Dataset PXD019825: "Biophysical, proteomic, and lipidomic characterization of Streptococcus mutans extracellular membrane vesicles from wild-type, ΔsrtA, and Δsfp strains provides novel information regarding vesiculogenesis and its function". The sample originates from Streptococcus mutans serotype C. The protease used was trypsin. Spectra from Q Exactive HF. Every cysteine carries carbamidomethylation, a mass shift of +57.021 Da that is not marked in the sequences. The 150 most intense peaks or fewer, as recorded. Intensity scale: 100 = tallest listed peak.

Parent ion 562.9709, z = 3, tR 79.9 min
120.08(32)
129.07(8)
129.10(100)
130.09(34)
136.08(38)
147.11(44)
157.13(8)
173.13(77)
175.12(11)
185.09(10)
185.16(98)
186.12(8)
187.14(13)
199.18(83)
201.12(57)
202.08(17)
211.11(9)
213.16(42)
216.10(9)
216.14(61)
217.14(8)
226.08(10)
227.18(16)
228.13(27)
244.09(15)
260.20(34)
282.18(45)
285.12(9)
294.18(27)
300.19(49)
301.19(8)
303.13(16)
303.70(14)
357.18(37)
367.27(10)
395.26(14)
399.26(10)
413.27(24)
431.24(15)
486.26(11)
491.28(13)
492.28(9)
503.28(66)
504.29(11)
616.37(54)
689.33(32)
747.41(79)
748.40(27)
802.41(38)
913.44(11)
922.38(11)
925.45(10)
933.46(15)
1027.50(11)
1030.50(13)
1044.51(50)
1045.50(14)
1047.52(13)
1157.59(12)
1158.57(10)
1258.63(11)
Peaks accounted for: 129.10 [y1-H2O], 185.16 [a2], 747.41 [y6], 503.28 [y4], 616.37 [y5], 300.19 [b3], 282.18 [b3-H2O], 147.11 [y1], 213.16 [b2], 357.18 [int INE], 260.20 [y2], 130.09 [y1-NH3], 413.27 [b4], 933.46 [y8], 395.26 [b4-H2O], 1047.52 [y9], 504.29 [y4 iso1], 486.26 [y4-NH3], 399.26 [int VSLV], 301.19 [b3 iso1]
Leading candidate: IVSLVQNGEMINELK (90%)
Mods: none | Formula: C73H127N19O24S | Monoisotopic mass: 1685.9022 Da | Matched intensity: 47% | Cleavages seen: 10 of 14 | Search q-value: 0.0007 | Source protein: Transporter substrate-binding domain-containing protein (IGS65_004050, A0AAX1K4K2) | Position in protein: 174-188 | Species: Streptococcus mutans | Measured neutral mass: 1685.891 Da | Stretches of unproven order: I1-V2, V5-Q6, G8-E9, N12-E13